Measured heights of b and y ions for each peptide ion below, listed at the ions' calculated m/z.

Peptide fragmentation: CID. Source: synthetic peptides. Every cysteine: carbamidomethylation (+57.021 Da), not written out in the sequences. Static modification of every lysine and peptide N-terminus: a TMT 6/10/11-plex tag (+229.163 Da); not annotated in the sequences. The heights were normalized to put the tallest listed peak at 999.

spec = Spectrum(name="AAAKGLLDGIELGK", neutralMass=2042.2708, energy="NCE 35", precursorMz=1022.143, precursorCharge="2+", MZ=[301.207,372.244,376.276,433.297,443.282,546.381,599.882,628.392,675.424,684.934,749.456,788.508,800.539,805.998,834.508,836.524,845.529,857.561,872.043,960.556,970.645,1073.640,1083.729,1186.724,1198.756,1243.746,1255.777,1368.861,1497.904,1601.004,1610.988,1668.010,1672.041,1743.078], ab=[10,30,50,110,30,140,80,20,100,20,50,20,170,20,10,50,999,90,120,120,130,80,110,30,989,160,40,70,110,30,50,30,20,20], assignment=["b1","b2","y1","y2","b3","y3","b8^2","b9^2","y4","b10^2","b11^2","y5","b4","b12^2","b13^2","y12^2","y6","b5","y13^2","y7","b6","y8","b7","y9","b8","y10","b9","b10","b11","y11","b12","b13","y12","y13"])

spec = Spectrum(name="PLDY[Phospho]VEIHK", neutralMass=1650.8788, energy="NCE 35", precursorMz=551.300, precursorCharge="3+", MZ=[188.642,257.171,313.713,376.276,378.234,427.768,440.307,513.335,555.334,606.797,626.419,638.812,663.339,755.461,798.364,897.432,1026.475,1139.559], ab=[20,809,490,949,80,30,80,999,120,50,190,260,40,80,260,210,609,340], assignment=["y1^2","y2^2","y3^2","y1","y4^2","y5^2","b2","y2","b3","y7^2","y3","b8^2","y8^2","y4","b4","b5","b6","b7"])

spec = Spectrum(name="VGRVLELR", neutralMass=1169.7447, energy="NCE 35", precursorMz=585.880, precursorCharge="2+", MZ=[175.119,288.203,329.239,442.282,498.824,530.330,542.361,629.398,754.514,842.521,883.556,996.640], ab=[60,879,20,50,70,10,40,30,50,20,999,120], assignment=["y1","y2","b1","b6^2","b7^2","y4","b3","y5","b5","y7","b6","b7"])

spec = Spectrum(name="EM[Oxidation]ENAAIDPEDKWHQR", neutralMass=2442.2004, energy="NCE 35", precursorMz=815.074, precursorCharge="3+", MZ=[492.290,549.804,626.316,662.852,891.408,904.966,1004.492,1119.519,1135.052,1324.696,1460.641], ab=[244,32,11,999,11,11,11,372,21,11,21], assignment=["y5^2","y6^2","y4","y8^2","b6","y13^2","b7","b8","b15^2","y8","b11"])

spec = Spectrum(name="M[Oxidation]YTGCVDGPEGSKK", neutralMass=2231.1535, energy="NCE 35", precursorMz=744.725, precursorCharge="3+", MZ=[376.276,377.206,439.297,503.818,552.345,580.856,638.369,641.317,733.534,796.429,846.953,877.587,928.485,1006.630,1072.464,1129.486,1160.704,1355.581], ab=[20,10,120,20,30,999,30,10,10,40,20,10,60,80,250,10,10,10], assignment=["y1","b1","y4^2","y5^2","y6^2","y7^2","y8^2","b3","y2","y11^2","y12^2","y4","y13^2","y5","b7","b8","y7","b10"])

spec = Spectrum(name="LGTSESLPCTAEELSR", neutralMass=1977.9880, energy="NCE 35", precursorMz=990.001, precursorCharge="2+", MZ=[343.254,375.235,400.276,483.221,501.323,504.278,531.748,588.355,631.806,633.320,696.327,704.357,717.398,739.843,790.367,804.430,805.405,818.878,917.514,965.436,1014.567,1062.488,1174.598,1175.573,1262.604,1275.645,1346.682,1391.647,1475.725,1478.679,1579.727,1604.768,1636.748,1717.852,1804.884], ab=[90,50,80,20,120,130,20,150,30,60,20,90,310,60,50,490,180,70,719,150,60,999,90,180,400,80,50,130,120,130,60,100,210,30,80], assignment=["b1","y3","b2","y8^2","b3","y4","y9^2","b4","y11^2","y5","y12^2","y6","b5","y13^2","y14^2","b6","y7","y15^2","b7","y8","b8","y9","b9","y10","y11","b10","b11","y12","b12","y13","y14","b13","y15","b14","b15"])

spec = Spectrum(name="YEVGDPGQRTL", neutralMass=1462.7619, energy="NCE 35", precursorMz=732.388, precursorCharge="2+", MZ=[522.276,621.345,666.841,671.383,793.393], ab=[20,20,20,999,939], assignment=["b2","b3","b10^2","y6","b5"])

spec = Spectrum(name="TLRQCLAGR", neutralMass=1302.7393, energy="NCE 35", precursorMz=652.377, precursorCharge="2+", MZ=[232.140,303.178,331.218,364.734,416.262,430.730,444.302,487.272,501.292,536.810,565.321,576.292,600.403,704.351,728.462,860.452,888.492,973.536,1001.576,1072.614,1129.635], ab=[67,133,200,200,266,133,266,400,333,599,999,400,666,533,133,67,67,133,133,133,866], assignment=["y2","y3","b1","b4^2","y4","y7^2","b2","y8^2","b6^2","b7^2","b8^2","y5","b3","y6","b4","y7","b5","y8","b6","b7","b8"])

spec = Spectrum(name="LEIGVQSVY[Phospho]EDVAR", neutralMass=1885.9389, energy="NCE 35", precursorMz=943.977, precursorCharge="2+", MZ=[343.254,345.224,460.251,466.200,472.297,573.745,585.381,589.294,623.279,642.402,708.332,741.471,772.853,832.324,869.529,931.392,956.561,1018.424,1055.630,1146.483,1245.551,1298.660,1302.573,1415.657,1427.702,1542.729,1544.699,1641.797,1712.835], ab=[270,490,200,40,999,60,559,130,30,460,80,559,110,280,839,200,90,450,250,70,100,80,599,370,140,280,270,150,180], assignment=["b1","y3","y4","y7^2","b2","y9^2","b3","y5","y10^2","b4","y12^2","b5","y13^2","y6","b6","y7","b7","y8","b8","y9","y10","b9","y11","y12","b10","b11","y13","b12","b13"])